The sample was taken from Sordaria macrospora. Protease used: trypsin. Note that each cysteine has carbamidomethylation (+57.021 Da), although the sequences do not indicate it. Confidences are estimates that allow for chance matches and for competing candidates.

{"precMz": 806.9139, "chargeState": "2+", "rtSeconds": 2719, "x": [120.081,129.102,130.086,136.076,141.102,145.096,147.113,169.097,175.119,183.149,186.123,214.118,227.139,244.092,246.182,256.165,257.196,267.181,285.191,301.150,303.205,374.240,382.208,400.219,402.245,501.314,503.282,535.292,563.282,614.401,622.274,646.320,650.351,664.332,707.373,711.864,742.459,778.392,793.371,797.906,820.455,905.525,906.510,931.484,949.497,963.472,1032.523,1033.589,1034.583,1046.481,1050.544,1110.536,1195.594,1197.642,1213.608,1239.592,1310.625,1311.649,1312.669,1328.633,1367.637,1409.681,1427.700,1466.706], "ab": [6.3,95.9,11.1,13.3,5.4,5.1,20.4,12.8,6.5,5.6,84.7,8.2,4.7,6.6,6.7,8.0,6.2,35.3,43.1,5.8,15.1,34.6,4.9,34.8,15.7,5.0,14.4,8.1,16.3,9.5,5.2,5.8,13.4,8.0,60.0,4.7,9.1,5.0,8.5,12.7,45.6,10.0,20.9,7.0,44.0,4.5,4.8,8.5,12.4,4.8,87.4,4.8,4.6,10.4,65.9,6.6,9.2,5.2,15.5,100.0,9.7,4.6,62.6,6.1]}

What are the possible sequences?
GKVDYTELGFEAGVK, 0.99

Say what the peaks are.
1328.633 y12 | 129.102 y1-H2O | 1050.544 y10 | 186.123 b2 | 1213.608 y11 | 1427.700 y13 | 707.373 y7 | 820.455 y8 | 949.497 y9 | 285.191 b3 | 267.181 b3-H2O | 400.219 b4 | 374.240 y4 | 147.113 y1 | 563.282 b5 | 303.205 y3 | 503.282 y5 | 650.351 y6 | 136.076 immonium Y | 169.097 b2-NH3 | 797.906 precursor-H2O++ | 130.086 y1-NH3 | 1367.637 b13 | 1310.625 b12 | 793.371 b7 | 664.332 b6 | 931.484 y9-H2O | 246.182 y2 | 1239.592 b11 | 120.081 immonium F | 257.196 a3 | 1466.706 b14 | 646.320 b6-H2O | 382.208 b4-H2O | 1110.536 b10 | 1032.523 y10-H2O | 1409.681 y13-H2O | 1195.594 y11-H2O | 963.472 b9

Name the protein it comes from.
propanoyl-CoA C-acyltransferase (SMACR_08249, A0A8S8ZMG0), residues 24 to 38.

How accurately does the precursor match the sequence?
By calculation the m/z is 806.9145, which means an error of -0.7 ppm.